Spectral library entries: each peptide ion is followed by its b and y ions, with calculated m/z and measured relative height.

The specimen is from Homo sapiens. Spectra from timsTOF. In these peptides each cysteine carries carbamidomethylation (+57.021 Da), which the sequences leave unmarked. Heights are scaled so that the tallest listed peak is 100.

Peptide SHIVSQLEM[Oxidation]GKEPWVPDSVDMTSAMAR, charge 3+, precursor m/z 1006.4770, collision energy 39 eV
```
1041.503;100 (b9),
869.435;86 (b15²⁺),
1018.991;86 (b18²⁺),
1321.117;86 (b24²⁺),
981.449;82 (y9),
1068.525;75 (b19²⁺),
1183.508;70 (y11),
1191.559;66 (b21²⁺),
1242.083;61 (b22²⁺),
1183.545;59 (y21²⁺),
882.381;44 (y8),
636.313;38 (y6),
894.468;26 (b8)
```

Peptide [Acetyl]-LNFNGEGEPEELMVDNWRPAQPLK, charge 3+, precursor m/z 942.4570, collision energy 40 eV
```
961.993;100 (y16²⁺),
405.253;90 (y7²⁺),
270.145;88 (b2),
1119.547;77 (y19²⁺),
727.882;73 (y12²⁺),
1148.057;58 (y20²⁺),
612.828;57 (y10²⁺),
1026.515;54 (y17²⁺),
717.320;52 (b6),
662.362;46 (y11²⁺),
1205.079;45 (y21²⁺),
357.250;44 (y3),
417.213;42 (b3),
531.256;41 (b4),
1055.025;41 (y18²⁺),
903.384;40 (b8),
784.424;38 (y13²⁺),
485.308;35 (y4),
995.578;35 (y8),
848.946;33 (y14²⁺),
1109.621;30 (y9),
653.398;28 (y6),
774.342;26 (b7),
913.467;25 (y15²⁺),
1129.480;23 (b10),
1278.613;22 (y22²⁺),
588.278;19 (b5),
1323.717;15 (y11)
```

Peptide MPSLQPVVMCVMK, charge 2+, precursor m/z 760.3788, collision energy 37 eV
```
963.482;100 (y8),
668.293;49 (y5),
377.222;37 (y3),
852.465;34 (b8),
1291.657;32 (y11),
1091.541;32 (y9),
557.275;31 (b5),
278.153;29 (y2),
866.430;27 (y7),
983.505;27 (b9),
654.328;27 (b6),
1204.625;23 (y10),
316.133;23 (b3),
429.217;22 (b4),
1388.710;17 (y12),
537.252;16 (y4),
767.361;16 (y6),
1143.536;14 (b10),
1242.604;14 (b11),
1373.645;14 (b12),
753.396;12 (b7)
```

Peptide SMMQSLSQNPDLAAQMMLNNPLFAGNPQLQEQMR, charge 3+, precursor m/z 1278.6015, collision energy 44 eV
```
1029.515;100 (y8),
709.846;83 (y12²⁺),
1578.755;82 (y28²⁺),
434.218;72 (y3),
1471.209;71 (y26²⁺),
1216.088;69 (y21²⁺),
1308.148;69 (y23²⁺),
1051.020;69 (y18²⁺),
515.261;64 (y8²⁺),
814.914;63 (y14²⁺),
1180.569;62 (y20²⁺),
563.261;61 (y4),
691.319;58 (y5),
1116.540;55 (y19²⁺),
893.386;54 (b8),
350.120;53 (b3),
565.211;50 (b5),
1271.616;48 (y11),
1403.629;48 (b13),
765.327;44 (b7),
1332.592;43 (b12),
1104.481;42 (b10),
871.936;42 (y15²⁺),
985.499;39 (y17²⁺),
478.179;38 (b4),
1418.685;38 (y12),
678.295;37 (b6),
1200.579;35 (y10),
1143.557;34 (y9),
1219.508;29 (b11),
1414.188;29 (y25²⁺),
1007.428;28 (b9),
804.403;23 (y6),
1602.725;22 (b15)
```

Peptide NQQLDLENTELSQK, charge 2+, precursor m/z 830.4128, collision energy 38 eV
```
243.109;100 (b2),
475.287;89 (y4),
599.278;86 (b5),
819.421;74 (y7),
371.167;68 (b3),
604.330;67 (y5),
362.203;65 (y3),
1289.658;65 (y11),
484.251;57 (b4),
712.362;52 (b6),
1056.496;50 (b9),
841.405;47 (b7),
1176.574;47 (y10),
275.171;36 (y2),
1061.547;28 (y9),
948.463;20 (y8)
```